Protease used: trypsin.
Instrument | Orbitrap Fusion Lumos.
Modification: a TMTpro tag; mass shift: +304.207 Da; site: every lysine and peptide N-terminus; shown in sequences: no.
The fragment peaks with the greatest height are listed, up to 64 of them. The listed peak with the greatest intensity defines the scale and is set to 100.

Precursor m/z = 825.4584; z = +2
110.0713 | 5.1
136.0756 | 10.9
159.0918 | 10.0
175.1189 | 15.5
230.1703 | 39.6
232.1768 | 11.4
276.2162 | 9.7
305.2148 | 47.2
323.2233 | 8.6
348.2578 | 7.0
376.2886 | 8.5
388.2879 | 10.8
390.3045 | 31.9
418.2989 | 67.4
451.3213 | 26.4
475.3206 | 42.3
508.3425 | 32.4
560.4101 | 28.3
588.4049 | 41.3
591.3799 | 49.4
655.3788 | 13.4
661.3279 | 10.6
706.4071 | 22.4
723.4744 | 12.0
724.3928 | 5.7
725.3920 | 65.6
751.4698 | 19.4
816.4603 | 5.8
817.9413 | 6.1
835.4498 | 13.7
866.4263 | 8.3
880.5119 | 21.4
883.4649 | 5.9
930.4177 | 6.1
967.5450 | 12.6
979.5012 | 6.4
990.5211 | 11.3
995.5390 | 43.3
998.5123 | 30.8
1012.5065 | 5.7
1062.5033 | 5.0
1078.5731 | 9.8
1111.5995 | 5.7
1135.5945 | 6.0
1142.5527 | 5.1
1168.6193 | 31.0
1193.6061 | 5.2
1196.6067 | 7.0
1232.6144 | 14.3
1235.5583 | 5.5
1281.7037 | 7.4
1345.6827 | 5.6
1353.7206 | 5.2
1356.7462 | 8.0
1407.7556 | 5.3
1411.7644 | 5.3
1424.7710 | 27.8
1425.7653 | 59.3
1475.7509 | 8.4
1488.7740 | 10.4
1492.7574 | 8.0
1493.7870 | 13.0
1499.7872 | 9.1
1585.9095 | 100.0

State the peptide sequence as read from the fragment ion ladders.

Neutral mass 1648.902 Da (precursor m/z 825.4584, 2+).

y series, read from the C-terminus, beginning at water plus a proton (19.018):
y1 451.3213: +432.3035 = K(+304.21)
y2 508.3425: +57.0212 = G
y3 655.3788: +147.0363 = M(+15.99)
y(n) 1062.5033: +407.1245 = an unread stretch
y(n) 1232.6144: +170.1111 = a gap (could be A + V, or G + L/I, in either order)
Last y ion to MH+: 417.30 = L/I with the terminal +304.21

b series, read from the N-terminus, beginning at a proton (1.007):
b1 418.2989: +417.2916 = L/I with the terminal +304.21
b2 475.3206: +57.0217 = G
b3 588.4049: +113.0843 = L/I
b4 751.4698: +163.0649 = Y
b5 880.5119: +129.0421 = E
b6 995.5390: +115.0271 = D
The last b ion falls 636.36 short of MH+ minus water, which corresponds to an unread stretch

This spectrum was matched to LGIYEDM[+15.9949]GK, which has a computed mass of 1648.899 Da. Caveat: nothing in these steps tells L from I.

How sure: 99%
Fragment ions: 136.0756 (immonium Y), 305.2148 (cleaved tag), 390.3045 (a1), 418.2989 (b1), 451.3213 (y1), 475.3206 (b2), 508.3425 (y2), 560.4101 (a3), 588.4049 (b3), 591.3799 (y3-CH4SO), 655.3788 (y3), 706.4071 (y4-CH4SO), 723.4744 (a4), 751.4698 (b4), 816.4603 (precursor-H2O++), 835.4498 (y5-CH4SO), 880.5119 (b5), 967.5450 (a6), 995.5390 (b6), 998.5123 (y6-CH4SO), 1062.5033 (y6), 1078.5731 (b7-CH4SO), 1111.5995 (y7-CH4SO), 1135.5945 (b8-CH4SO), 1168.6193 (y8-CH4SO), 1232.6144 (y8)